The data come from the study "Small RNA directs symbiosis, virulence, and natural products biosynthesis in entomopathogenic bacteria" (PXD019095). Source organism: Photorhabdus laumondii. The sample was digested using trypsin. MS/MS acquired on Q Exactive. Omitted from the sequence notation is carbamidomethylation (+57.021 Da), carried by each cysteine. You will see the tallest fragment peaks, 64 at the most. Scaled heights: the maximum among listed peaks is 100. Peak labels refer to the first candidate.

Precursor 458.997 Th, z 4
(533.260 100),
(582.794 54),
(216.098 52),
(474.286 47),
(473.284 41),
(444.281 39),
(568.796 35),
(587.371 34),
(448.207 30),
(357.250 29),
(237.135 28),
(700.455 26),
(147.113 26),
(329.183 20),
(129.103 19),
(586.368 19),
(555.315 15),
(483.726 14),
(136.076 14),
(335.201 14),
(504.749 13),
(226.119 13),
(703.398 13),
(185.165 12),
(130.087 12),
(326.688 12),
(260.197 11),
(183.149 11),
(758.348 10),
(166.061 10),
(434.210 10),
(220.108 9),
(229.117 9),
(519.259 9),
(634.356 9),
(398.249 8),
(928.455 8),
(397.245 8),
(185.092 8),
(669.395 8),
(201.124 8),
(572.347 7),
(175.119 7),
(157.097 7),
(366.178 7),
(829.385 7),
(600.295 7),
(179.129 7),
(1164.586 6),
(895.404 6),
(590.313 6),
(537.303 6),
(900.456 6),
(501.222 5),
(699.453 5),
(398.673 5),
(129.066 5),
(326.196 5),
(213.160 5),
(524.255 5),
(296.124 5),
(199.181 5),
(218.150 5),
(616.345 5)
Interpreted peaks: y1 = 147.113, y2 = 260.197, y3 = 357.250, y3²⁺ = 179.129, y4 = 444.281, y5 = 572.347, y6 = 669.395, y6²⁺ = 335.201, b2 = 237.135, b3 = 366.178, b6 = 758.348, b7 = 895.404, b7²⁺ = 448.207, b8²⁺ = 504.749, b9²⁺ = 533.260, b10 = 1164.586, b10²⁺ = 582.794, y1-H2O = 129.103, y1-NH3 = 130.087, y5-NH3 = 555.315, y6-H2O²⁺ = 326.196, y6-NH3²⁺ = 326.688, b9-H2O²⁺ = 524.255, internal GV = 157.097, internal SP = 185.092, internal PQ = 226.119, imm Y = 136.076
Ranking:
  VHEQTYHLGVPQSPLK (99%)
Calculated mass: 1831.9581 Da
Bond coverage: 12 of 15
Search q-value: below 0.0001
Residues the ladder does not order: V1-H2, Q4-Y6
Probable second peptide in the scan: TNLIGAVAR, charge 2, m/z 457.77; its peaks: y1 = 175.119, b2 = 216.098, b3 = 329.183, y5 = 473.284, y6 = 586.368, y7 = 699.453